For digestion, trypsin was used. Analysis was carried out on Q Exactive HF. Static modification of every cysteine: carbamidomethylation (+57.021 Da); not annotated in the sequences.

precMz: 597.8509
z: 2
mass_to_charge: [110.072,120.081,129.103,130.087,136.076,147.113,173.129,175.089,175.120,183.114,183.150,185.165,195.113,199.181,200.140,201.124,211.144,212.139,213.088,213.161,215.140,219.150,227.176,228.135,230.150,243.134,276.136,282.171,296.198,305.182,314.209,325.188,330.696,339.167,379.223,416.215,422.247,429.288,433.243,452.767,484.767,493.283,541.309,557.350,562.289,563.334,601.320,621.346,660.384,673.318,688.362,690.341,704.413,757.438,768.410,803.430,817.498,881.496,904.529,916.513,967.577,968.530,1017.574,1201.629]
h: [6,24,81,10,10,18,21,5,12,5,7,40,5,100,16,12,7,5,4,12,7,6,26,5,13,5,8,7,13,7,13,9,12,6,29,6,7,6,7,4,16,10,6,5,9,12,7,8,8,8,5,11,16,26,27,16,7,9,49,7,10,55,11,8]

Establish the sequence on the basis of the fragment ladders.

The precursor at m/z 597.8509, charge 2+, has a neutral mass of 1193.687 Da.

In the y series, reading runs from the C-terminus and begins at water plus a proton (19.018):
y1 147.113: +128.095 = K
y3 422.247: +275.134 = a mass that would fit F + Q, or K + M(+15.99)
y4 493.283: +71.036 = A
y5 621.346: +128.063 = Q
y6 768.410: +147.064 = F
y7 881.496: +113.086 = L/I
y8 968.530: +87.034 = S
From the last y ion to the whole peptide (MH+): 226.16 = maybe L/I + L/I

b fragments, read from the N-terminus, starting with one proton (1.007):
b2 227.176: +226.169 = maybe L/I + L/I
b3 314.209: +87.033 = S

The steps fix <gap 226.169>SLFQA<gap 275.134>K, where a mass stands for residues that they leave open. I and L are not distinguished.

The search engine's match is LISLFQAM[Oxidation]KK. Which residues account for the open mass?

226.169 = LI (calculated 226.168)
275.134 = M[Oxidation]K (calculated 275.130)
Whole peptide: calculated 1193.684 Da, measured 1193.687.

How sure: high, 99%
Explained peaks:
| m/z | ion |
|---|---|
| 147.113 | y1+ |
| 422.247 | y3+ |
| 493.283 | y4+ |
| 621.346 | y5+ |
| 768.410 | y6+ |
| 881.496 | y7+ |
| 968.530 | y8+ |
| 484.767 | y8++ |
| 541.309 | y9++ |
| 227.176 | b2+ |
| 314.209 | b3+ |
| 129.103 | y1-H2O+ |
| 130.087 | y1-NH3+ |
| 429.288 | y4-CH4SO+ |
| 704.413 | y6-CH4SO+ |
| 817.498 | y7-CH4SO+ |
| 904.529 | y8-CH4SO+ |
| 452.767 | y8-CH4SO++ |
| 296.198 | b3-H2O+ |
| 199.181 | a2+ |
| 120.081 | Imm-F |